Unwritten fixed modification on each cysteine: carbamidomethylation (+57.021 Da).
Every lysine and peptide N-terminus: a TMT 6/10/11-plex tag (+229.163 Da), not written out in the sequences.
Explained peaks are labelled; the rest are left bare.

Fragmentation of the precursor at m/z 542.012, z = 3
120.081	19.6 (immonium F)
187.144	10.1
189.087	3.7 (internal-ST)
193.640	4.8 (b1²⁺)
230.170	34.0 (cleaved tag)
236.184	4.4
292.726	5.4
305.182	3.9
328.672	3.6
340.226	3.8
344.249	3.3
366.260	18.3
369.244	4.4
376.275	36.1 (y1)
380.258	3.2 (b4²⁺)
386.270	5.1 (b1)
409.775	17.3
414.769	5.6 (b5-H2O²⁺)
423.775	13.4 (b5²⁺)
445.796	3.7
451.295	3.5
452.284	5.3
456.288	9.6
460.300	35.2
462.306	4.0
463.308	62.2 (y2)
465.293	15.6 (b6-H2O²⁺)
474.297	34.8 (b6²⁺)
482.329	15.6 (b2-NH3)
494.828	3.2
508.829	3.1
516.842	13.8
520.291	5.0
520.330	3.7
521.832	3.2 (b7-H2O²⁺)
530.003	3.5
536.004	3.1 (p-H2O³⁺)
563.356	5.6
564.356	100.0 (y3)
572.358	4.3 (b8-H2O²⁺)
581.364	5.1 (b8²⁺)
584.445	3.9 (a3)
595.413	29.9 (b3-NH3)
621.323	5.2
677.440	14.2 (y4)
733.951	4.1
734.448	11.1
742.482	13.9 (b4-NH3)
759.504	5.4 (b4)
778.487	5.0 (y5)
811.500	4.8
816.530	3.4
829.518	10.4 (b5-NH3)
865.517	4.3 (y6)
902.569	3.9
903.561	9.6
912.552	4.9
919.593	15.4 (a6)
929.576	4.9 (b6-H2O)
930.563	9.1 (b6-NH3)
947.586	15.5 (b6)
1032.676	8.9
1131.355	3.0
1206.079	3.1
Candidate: RLIFSTITSK - 0.99
Monoisotopic mass: 1623.0125 Da; Matched intensity: 68%; Bond coverage: 7 of 9; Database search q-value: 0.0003; Protein: 26S proteasome regulatory subunit 6B (PSMC4, P43686)

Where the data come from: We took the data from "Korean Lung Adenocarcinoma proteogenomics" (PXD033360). Organism of origin: Homo sapiens. Recorded for this sample: material: lung tissue; clinical group: never-smoker lung adenocarcinoma without EGFR or ALK alteration; extract: tryptic peptides, high-pH reversed-phase fraction, global proteome; fraction: 12. For digestion, trypsin was used. MS2 spectra: HCD, acquired on Q Exactive.